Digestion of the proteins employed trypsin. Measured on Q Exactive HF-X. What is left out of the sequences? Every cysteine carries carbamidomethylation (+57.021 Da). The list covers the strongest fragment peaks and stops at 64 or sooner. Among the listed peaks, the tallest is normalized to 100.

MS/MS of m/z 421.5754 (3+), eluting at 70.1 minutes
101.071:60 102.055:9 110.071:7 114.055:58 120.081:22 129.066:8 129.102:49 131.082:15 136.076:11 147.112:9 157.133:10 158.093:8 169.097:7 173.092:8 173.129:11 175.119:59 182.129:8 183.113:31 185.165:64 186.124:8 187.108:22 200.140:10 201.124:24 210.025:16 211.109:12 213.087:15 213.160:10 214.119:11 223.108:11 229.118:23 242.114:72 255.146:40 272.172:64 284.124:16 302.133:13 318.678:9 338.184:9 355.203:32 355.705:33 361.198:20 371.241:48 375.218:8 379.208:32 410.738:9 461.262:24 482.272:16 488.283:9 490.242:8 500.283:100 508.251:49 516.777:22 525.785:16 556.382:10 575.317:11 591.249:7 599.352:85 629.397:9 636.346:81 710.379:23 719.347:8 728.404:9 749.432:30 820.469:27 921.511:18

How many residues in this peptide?
The peptide has 11 residues.

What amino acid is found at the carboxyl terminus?
Arginine, symbol R.

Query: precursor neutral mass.
Taking the proton mass 1.00728 off the m/z and then multiplying by 3 gives 1261.704 Da.

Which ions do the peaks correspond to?
m/z 102.055: imm. E
m/z 120.081: imm. F
m/z 158.093: y1-NH3+
m/z 175.119: y1+
m/z 185.165: a2+
m/z 213.160: b2+
m/z 284.124: int(ETA-H2O)
m/z 302.133: int(ETA)
m/z 318.678: y5++
m/z 361.198: y3-H2O+
m/z 375.218: y6++
m/z 379.208: y3+
m/z 410.738: y7++
m/z 461.262: y8++
m/z 490.242: y4-H2O+
m/z 508.251: y4+
m/z 516.777: y9-H2O++
m/z 525.785: y9++
m/z 575.317: y10++
m/z 636.346: y5+
m/z 749.432: y6+
m/z 820.469: y7+
m/z 921.511: y8+

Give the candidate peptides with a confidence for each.
LVETAIKEFGR [firm]

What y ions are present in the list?
y1, y3, y4, y5, y6, y7, y8, y9 and y10.